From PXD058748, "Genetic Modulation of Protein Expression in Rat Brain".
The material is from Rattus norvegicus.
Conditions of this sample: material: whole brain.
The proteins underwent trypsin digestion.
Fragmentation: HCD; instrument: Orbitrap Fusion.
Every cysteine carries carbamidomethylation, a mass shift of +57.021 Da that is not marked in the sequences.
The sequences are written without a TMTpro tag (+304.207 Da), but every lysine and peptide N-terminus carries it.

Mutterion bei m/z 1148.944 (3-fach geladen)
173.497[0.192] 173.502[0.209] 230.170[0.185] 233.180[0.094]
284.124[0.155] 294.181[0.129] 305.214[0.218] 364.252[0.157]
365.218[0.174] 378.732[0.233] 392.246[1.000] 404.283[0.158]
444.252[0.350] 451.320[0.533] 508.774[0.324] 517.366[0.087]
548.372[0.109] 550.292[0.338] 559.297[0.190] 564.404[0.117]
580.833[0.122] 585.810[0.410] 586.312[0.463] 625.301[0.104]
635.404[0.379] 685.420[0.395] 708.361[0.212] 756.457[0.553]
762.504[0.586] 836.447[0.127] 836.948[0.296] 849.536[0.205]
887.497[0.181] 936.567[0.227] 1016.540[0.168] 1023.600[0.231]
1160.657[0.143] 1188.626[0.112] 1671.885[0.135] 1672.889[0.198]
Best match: SPPVAMETASTGVAAVPDALDHSSSPTLK
Estimated confidence: 0.99
Mods: only the fixed ones; Chemical formula: C137[13C]14H248N34[15N]4O50S; Theoretical neutral mass: 3443.8103 Da; Explained intensity: 59%; Cleavages seen: 14 of 28; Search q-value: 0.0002; Taxon: Rattus norvegicus; Measured neutral mass: 3443.810 Da
Peaks accounted for: 451.32 y1 +K | 564.40 y2 +L | 762.50 y4 +PT | 849.54 y5 +S | 936.57 y6 +S | 1023.60 y7 +S | 1160.66 y8 +H | 580.83 y8^2 | 1671.89 y13 | 836.45 y13^2 | 392.25 b1 +S | 685.42 b4 +PPV | 756.46 b5 +A | 887.50 b6 +M | 1016.54 b7 +E | 1188.63 b9 +TA | 364.25 a1 | 284.12 int(PDA) | 294.18 int(PPV) | 365.22 int(PPVA) | 625.30 int(PPVAME) | 305.21 cleaved tag | 1672.89 y13+i